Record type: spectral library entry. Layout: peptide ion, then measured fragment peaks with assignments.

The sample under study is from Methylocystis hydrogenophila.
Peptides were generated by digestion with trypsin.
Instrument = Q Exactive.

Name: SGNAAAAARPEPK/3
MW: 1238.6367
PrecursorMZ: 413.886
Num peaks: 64
60.045 100 a1
69.490 5
70.029 8
70.066 35 imm(P)
72.082 5
74.061 4 y1²⁺
84.045 29 imm(E-H2O)
84.081 45 imm(K-NH3)
86.097 28
87.056 51 imm(N)
88.040 7
102.055 7 imm(E)
110.072 33
115.087 20 int AA-CO
117.066 43 a2
127.051 5 b2-H2O
129.102 46 y1-H2O
130.086 15 y1-NH3
136.076 20
141.066 12
143.082 20 int AA
145.061 41 b2
147.113 31 y1
158.092 16 int NA-CO
159.076 9
169.061 8
169.098 4
171.077 4
172.072 12 int GN
175.119 7
186.088 15 int NA
198.088 7
214.119 6 int AAA
223.108 14
223.142 9
226.155 9 y2-H2O
243.109 7 int GNA
244.165 61 y2
257.125 8 int NAA
259.104 12 b3
260.197 6
269.125 17
272.172 12
297.119 10
330.142 5 b4
354.518 8
356.157 5
379.715 4
384.721 8 y7²⁺
420.241 30 y8²⁺
445.276 8
455.759 24 y9²⁺
491.279 16 y10²⁺
494.246 14
494.754 5
525.278 5
568.305 7
596.315 12
609.327 5
667.353 10
697.399 7 y6
738.387 5
768.436 8 y7
839.470 14 y8
Probability: 0.99

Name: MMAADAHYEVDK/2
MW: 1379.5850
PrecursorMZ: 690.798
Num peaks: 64
104.053 48 imm(M)
110.072 13 imm(H)
129.102 94 y1-H2O
130.086 21 y1-NH3
136.076 13 imm(Y)
142.069 18
147.113 45 y1
169.133 26
175.120 25
183.077 15
186.124 13
187.090 80
197.128 46
200.103 25
235.093 100 a2
240.134 13
262.140 32 y2
263.088 61 b2
303.145 12
323.208 20
333.176 16
334.126 41 b3
373.219 22
428.254 19
458.249 13
461.236 38
462.239 61
476.883 13
524.240 18 y9²⁺
534.286 65
542.755 22
549.253 14
559.759 42 y10²⁺
577.265 15
601.339 20
620.290 25
625.278 30 y11²⁺
646.339 28
653.319 25 y5
666.294 19
672.333 23
682.335 15
684.667 14
714.816 20
715.307 24
730.371 30
745.361 39
771.860 12
790.378 23 y6
820.407 22
857.377 18
861.415 20 y7
910.443 13
970.516 18
976.437 29 y8
992.590 14
993.596 25
1022.472 18
1047.471 36 y9
1084.499 34
1118.511 69 y10
1155.503 14
1180.550 28
1249.553 21 y11
Probability: 0.99

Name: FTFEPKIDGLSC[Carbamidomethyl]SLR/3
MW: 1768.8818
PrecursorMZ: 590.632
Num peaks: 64
129.102 50
136.076 44
143.082 13
147.113 16
157.133 11
159.077 27
159.092 17
159.113 18
171.113 10 int GL
173.129 13 int LS-CO
175.119 34 y1
176.107 71
185.165 20
186.091 11
187.071 17
201.123 17 int LS
205.097 11
215.139 11
221.129 76 a2
226.155 45 int PK
229.118 16 int ID
231.113 17 b2-H2O
246.181 11
249.123 41 b2
256.166 10
265.118 10
277.117 18 int FE
293.114 10
339.240 10 int PKI
375.235 11 y3
378.176 10
454.264 10 int PKID
535.266 17 y4
571.324 10
572.289 12
572.355 11
573.298 14
574.811 16
594.315 12
622.300 46 y5
623.334 100 y11²⁺
624.347 21
678.850 22 y12-H2O²⁺
699.360 9
708.371 13
710.352 10
715.335 9
719.420 13
724.698 24
735.414 33
757.909 16
758.401 11
761.385 18 y13²⁺
791.962 10
792.400 36 y7
811.906 17 y14²⁺
812.423 16
886.511 11
887.526 23
907.431 48 y8
949.501 20
1020.514 41 y9
1050.549 15
1245.660 18 y11
Probability: 0.99

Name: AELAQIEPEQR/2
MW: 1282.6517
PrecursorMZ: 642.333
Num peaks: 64
101.071 18 imm(Q)
102.055 9 imm(E)
110.072 7
120.081 6
129.066 7
129.102 8
147.113 8
155.082 6
157.134 8 int LA-CO
169.061 10
173.092 31 a2
175.119 16 y1
185.129 13 int LA
185.165 43
186.087 37
197.129 6
200.103 18 int AQ
201.087 100 b2
213.160 29
221.129 21
228.134 7
243.134 5 int EL
296.160 5 b3-H2O
303.178 18 y2
313.187 25 int LAQ
314.171 62 b3
342.164 6
349.184 13
385.208 23 b4
425.204 6
441.226 20 y7-H2O²⁺
509.273 6
512.246 6 y4-NH3
513.266 13 b5
526.281 8
529.273 94 y4
535.288 15
626.351 5 b6
627.272 10
640.303 8 y5-H2O
658.315 73 y5
677.302 6
756.312 10
757.319 16
771.399 83 y6
856.373 8
870.403 8
881.440 7 y7-H2O
882.435 16 y7-NH3
899.457 65 y7
932.501 10
935.455 7
963.425 5
970.501 61 y8
971.382 8
972.397 6
983.443 5
984.442 18
1069.471 6
1070.464 25
1083.586 18 y9
1084.573 6
1092.455 5
1097.521 9
Probability: 0.99

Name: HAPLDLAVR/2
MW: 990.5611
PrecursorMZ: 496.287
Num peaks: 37
69.225 2
70.066 4 imm(P)
72.082 4 imm(V)
86.097 13 imm(L/I)
110.072 39 imm(H)
120.081 11
129.102 1
136.087 3
138.066 5
143.118 5 int AV-CO
164.082 4
166.062 2
169.097 1 int AP
171.113 2 int AV
175.119 10 y1
181.108 54 a2
183.149 2 int PL-CO
191.118 2
192.077 3
199.181 3
200.102 1
209.103 100 b2
211.144 1 int PL
326.171 3 int PLD
392.240 6 y7²⁺
458.309 14 y4
487.279 2 prec-H2O²⁺
510.292 2 int PLDLA
573.335 3 y5
603.310 3
610.346 2
674.344 5
686.419 3 y6
766.438 7
783.472 99 y7
821.417 2
854.509 14 y8
Probability: 0.99

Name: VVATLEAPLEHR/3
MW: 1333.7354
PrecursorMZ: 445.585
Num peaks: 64
101.072 5
102.055 5 imm(E)
110.072 5 imm(H)
120.081 13
129.102 5
130.065 22
136.076 8
143.118 5
145.097 5
149.045 13
155.082 4
159.092 12
167.055 13
170.097 6
171.077 5
171.113 9
171.149 69 a2
173.092 10
175.119 21 y1
187.087 4
187.144 17
199.144 24 b2
215.118 7
215.139 14
216.114 6
217.134 16
219.080 5
225.043 5
242.129 10
243.134 14
245.129 10
258.144 4
260.139 13
268.165 16
271.107 11
288.134 8
301.656 39
312.178 15 y2
314.170 5 int LEA
326.182 20 y5²⁺
341.018 17
344.178 4
359.028 100
361.701 8 y6²⁺
415.219 6 int ATLE
416.266 5
417.214 4 y7-H2O²⁺
429.089 9
441.221 8 y3
482.764 8 y8²⁺
505.252 12
537.781 7
545.305 7
554.305 7 y4
602.305 75
619.311 6
644.373 16
645.376 18
651.357 56 y5
691.360 6
722.394 32 y6
792.445 15
851.437 32 y7
964.522 9 y8
Probability: 0.99